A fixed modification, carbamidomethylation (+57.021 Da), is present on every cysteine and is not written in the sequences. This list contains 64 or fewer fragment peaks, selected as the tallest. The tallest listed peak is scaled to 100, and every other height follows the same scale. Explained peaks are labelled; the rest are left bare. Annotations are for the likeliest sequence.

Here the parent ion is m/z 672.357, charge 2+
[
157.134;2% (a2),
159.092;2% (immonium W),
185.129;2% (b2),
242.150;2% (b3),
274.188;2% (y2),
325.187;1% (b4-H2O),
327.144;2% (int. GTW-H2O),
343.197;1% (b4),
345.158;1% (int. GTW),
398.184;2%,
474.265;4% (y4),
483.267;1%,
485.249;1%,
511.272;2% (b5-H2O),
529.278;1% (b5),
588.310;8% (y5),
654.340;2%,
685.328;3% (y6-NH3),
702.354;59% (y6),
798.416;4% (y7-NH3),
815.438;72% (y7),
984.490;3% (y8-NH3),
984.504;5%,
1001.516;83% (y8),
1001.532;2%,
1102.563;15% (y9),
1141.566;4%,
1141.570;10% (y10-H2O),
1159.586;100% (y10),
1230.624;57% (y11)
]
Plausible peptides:
1. IAGTWLNNAEVR (confidence 99%)
Modifications: none; Cleavages seen: 9 of 11; From protein: Carboxypeptidase (LOC112286393, A0A2K1K4G9); Residues: 364-375; Order not shown by the fragments: A9-E10, V11-R12

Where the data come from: Taxonomy: Physcomitrium patens. Proteins were subjected to digestion with trypsin. Run on LTQ Orbitrap Velos.